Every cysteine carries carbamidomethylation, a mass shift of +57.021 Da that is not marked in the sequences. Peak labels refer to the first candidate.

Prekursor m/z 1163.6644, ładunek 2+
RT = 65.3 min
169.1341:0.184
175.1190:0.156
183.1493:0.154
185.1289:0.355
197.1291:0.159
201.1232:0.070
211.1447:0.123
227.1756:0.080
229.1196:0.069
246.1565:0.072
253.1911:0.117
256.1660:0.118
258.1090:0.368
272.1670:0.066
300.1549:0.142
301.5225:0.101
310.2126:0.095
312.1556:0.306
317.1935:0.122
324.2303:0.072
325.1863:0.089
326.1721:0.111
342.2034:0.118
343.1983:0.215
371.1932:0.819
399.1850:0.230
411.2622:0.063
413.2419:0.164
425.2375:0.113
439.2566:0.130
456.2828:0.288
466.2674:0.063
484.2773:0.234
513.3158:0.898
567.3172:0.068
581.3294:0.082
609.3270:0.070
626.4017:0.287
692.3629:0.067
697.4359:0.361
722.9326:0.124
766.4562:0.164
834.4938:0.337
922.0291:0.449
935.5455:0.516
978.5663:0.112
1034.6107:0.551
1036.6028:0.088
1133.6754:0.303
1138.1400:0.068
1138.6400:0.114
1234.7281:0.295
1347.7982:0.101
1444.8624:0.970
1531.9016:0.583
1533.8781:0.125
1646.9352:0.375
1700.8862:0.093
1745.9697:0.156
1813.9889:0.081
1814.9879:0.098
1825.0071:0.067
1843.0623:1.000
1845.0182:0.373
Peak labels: {"y1 +R": 175.1190, "y2 +A": 246.1565, "y3 +A": 317.1935, "y5 +PV": 513.3158, "y6 +L": 626.4017, "y7 +A": 697.4359, "y8 +H": 834.4938, "y9 +T": 935.5455, "y10 +V": 1034.6107, "y11 +V": 1133.6754, "y12 +T": 1234.7281, "y13 +L": 1347.7982, "y14 +P": 1444.8624, "y14 2+": 722.9326, "y15 +S": 1531.9016, "y15 2+": 766.4562, "y16 +D": 1646.9352, "y18 +PV": 1843.0623, "y18 2+": 922.0291, "y19 2+ +L": 978.5663, "b2 +LA": 185.1289, "b3 +A": 256.1660, "b4 +D": 371.1932, "b5 +L": 484.2773, "b6 +P": 581.3294, "b18": 1813.9889, "b5-H2O": 466.2674, "a4": 343.1983, "a5": 456.2828, "internal-PV-CO": 169.1341, "internal-LP-CO": 183.1493, "internal-PV": 197.1291, "internal-TV": 201.1232, "internal-LP": 211.1447, "internal-DL": 229.1196, "internal-AAD": 258.1090, "internal-ADL": 300.1549, "internal-LPV": 310.2126, "internal-PVD": 312.1556, "internal-DLP": 326.1721, "internal-PVDS": 399.1850, "internal-PLTV": 411.2622, "internal-DLPV": 425.2375, "internal-PVDSPL": 609.3270, "b18 13C": 1814.9879}
Sequence: LAADLPVDSPLTVVTHALPVAAR, probability 99%
Calculated monoisotopic mass: 2325.3056 Da
Precursor mass error: +3.7 ppm
Matched intensity: 85%
Bond coverage: 20 of 22
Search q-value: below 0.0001
Observed mass: 2325.314 Da

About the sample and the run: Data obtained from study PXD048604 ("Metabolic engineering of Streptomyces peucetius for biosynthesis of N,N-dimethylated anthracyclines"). The sample was prepared from Streptomyces peucetius subsp. caesius. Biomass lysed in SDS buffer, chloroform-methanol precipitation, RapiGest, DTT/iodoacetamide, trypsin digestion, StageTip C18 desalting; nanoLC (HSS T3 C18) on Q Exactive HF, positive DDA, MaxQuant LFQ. Proteins were proteolysed with trypsin. Instrument and fragmentation method: Q Exactive HF, HCD.